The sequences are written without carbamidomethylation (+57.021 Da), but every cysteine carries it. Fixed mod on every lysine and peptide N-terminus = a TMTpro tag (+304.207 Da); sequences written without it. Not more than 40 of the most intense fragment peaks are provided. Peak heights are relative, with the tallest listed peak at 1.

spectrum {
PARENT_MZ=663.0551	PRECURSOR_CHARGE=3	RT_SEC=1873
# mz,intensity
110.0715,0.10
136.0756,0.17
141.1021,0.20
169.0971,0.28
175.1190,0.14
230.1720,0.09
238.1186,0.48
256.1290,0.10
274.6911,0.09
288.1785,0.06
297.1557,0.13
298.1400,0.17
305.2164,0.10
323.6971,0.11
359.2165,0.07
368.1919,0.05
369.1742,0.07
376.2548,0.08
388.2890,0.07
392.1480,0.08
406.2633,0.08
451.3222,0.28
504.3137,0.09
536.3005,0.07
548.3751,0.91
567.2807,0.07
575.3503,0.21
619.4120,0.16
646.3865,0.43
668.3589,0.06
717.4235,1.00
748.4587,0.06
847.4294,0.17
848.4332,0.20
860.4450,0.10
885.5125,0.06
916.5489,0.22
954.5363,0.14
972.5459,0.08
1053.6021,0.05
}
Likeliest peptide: AQAAAPASVPAQ(deam)APK - almost certain, 99%
Monoisotopic mass: 1986.1395 Da
Precursor error: +2.0 ppm
Matched intensity: 73%
Bonds covered: 12 of 14
From protein: Large ribosomal subunit protein eL29 (RPL29, P47914)
Protein's organism: Homo sapiens
Fragment ions: 141.1021 is internal-AP-CO, 169.0971 is internal-AP, 238.1186 is internal-PAS-H2O, 256.1290 is internal-PAS, 274.6911 is y2++, 298.1400 is internal-PAQ(deam), 305.2164 is tag ion, 376.2548 is b1+, 451.3222 is y1+, 504.3137 is b2+, 548.3751 is y2+, 575.3503 is b3+, 619.4120 is y3+, 646.3865 is b4+, 717.4235 is b5+, 748.4587 is y4+, 885.5125 is b7+, 916.5489 is y6+, 954.5363 is b8-H2O+, 972.5459 is b8+, 1053.6021 is b9-H2O+

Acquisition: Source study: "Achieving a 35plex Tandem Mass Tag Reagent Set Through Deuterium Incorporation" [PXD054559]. Biological source: Homo sapiens. Experimental condition: material: cells. Digest: trypsin. Fragmented by HCD.